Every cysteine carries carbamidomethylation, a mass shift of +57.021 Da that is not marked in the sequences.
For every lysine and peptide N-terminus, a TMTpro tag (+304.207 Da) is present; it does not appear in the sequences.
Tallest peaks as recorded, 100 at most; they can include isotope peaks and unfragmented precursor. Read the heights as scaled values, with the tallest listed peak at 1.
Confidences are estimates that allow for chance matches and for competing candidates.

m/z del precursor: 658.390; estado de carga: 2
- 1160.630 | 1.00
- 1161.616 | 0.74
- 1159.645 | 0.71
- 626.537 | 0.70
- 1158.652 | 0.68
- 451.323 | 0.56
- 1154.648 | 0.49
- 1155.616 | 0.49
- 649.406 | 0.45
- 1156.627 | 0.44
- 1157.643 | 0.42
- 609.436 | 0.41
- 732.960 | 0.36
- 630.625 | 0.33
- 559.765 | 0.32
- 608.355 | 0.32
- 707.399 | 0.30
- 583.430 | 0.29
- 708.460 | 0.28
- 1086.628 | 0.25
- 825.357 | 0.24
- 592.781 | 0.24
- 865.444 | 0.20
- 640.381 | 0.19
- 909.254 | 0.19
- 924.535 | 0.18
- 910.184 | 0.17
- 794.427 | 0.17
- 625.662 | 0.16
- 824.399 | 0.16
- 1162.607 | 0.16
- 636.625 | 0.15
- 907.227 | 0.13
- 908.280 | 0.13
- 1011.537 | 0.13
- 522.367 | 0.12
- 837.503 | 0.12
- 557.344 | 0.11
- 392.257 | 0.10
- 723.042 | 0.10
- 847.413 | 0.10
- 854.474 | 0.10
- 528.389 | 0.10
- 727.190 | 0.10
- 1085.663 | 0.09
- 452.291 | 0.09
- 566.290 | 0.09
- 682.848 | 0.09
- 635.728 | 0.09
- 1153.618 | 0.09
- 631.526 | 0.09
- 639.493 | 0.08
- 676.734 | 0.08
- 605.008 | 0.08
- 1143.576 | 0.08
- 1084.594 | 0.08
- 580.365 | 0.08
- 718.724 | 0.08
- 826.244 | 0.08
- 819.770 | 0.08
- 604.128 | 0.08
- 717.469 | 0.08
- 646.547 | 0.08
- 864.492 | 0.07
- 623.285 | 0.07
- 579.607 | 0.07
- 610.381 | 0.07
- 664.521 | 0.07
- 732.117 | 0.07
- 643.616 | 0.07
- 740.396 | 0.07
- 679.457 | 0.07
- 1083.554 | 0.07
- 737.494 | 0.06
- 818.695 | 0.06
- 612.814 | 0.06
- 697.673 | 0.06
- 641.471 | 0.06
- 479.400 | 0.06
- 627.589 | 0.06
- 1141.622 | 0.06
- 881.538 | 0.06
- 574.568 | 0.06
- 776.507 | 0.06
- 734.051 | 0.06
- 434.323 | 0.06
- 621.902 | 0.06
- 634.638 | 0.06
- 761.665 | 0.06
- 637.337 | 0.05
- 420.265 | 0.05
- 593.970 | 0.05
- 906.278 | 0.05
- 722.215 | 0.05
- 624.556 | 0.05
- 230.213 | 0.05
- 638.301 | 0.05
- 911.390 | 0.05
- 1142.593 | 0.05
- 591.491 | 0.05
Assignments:
451.323 → y1 +K
522.367 → y2 +A
708.460 → y4 +VS
837.503 → y5 +E
924.535 → y6 +S
392.257 → b1 +S
707.399 → b4 +SEV
794.427 → b5 +S
865.444 → b6 +A
Rank 1: SSEVSAK
Assignment confidence: 99%
Other possibilities: none
Calculated mass: 1314.7640 Da
Explained intensity: 12%
Bond coverage: 6 of 6
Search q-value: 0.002
Protein: Tripeptidyl-peptidase 2 (TPP2, P29144)
Organism: Homo sapiens
Measured neutral mass: 1314.765 Da
Order taken from the database: none

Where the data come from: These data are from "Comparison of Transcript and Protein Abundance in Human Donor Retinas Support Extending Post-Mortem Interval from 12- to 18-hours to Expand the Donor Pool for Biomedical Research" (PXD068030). Material from Homo sapiens was analysed. The sample: material: retina (macular punch inferior to fovea); mixed in multiplex: post-mortem interval 12 h and 18 h, 7 donors; fraction: high pH fraction 21% acetonitrile. Proteins were digested with trypsin. Measured on Orbitrap Eclipse (CID).